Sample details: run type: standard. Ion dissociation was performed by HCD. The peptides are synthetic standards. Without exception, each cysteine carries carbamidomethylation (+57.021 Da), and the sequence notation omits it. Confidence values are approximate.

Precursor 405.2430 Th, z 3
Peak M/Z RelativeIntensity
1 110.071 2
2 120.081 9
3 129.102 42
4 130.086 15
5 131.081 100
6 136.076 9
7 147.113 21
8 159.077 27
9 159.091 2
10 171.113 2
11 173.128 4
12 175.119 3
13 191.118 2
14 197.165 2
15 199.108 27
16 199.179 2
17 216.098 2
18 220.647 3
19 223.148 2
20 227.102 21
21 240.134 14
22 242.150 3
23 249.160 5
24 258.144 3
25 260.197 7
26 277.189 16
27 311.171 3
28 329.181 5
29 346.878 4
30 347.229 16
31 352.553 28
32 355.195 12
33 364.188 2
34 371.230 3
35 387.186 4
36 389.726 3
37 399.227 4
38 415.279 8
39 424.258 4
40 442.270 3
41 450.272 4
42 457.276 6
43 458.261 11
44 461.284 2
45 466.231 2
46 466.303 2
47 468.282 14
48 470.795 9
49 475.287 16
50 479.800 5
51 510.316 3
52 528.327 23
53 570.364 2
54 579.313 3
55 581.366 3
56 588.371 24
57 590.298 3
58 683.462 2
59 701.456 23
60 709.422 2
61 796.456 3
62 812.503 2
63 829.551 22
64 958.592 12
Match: SAPEKIIQSLK
Confidence in the match: secure
Other contenders: -
Modifications: none | Formula: C54H96N14O17 | Monoisotopic mass: 1212.7078 Da | Precursor error: -0.5 ppm | Share of listed intensity explained: 83% | Residues whose order the peaks leave open: S1-A2
Labelled peaks: 129.102 -> y(1)-H2O, 130.086 -> y(1)-NH3, 131.081 -> a(2), 147.113 -> y(1), 159.077 -> b(2), 199.108 -> int PE-CO, 216.098 -> int QS, 227.102 -> int PE, 240.134 -> int EK-H2O, 242.150 -> int IQ, 258.144 -> int EK, 260.197 -> y(2), 311.171 -> int IQS-H2O, 329.181 -> int IQS, 347.229 -> y(3), 352.553 -> y(9)+++, 355.195 -> int PEK, 371.230 -> int EKI, 415.279 -> y(7)++, 457.276 -> y(4)-H2O, 458.261 -> y(4)-NH3, 468.282 -> int PEKI, 470.795 -> y(8)-H2O++, 475.287 -> y(4), 479.800 -> y(8)++, 528.327 -> y(9)++, 570.364 -> y(5)-H2O, 581.366 -> int PEKII, 588.371 -> y(5), 701.456 -> y(6), 709.422 -> int PEKIIQ, 829.551 -> y(7), 958.592 -> y(8)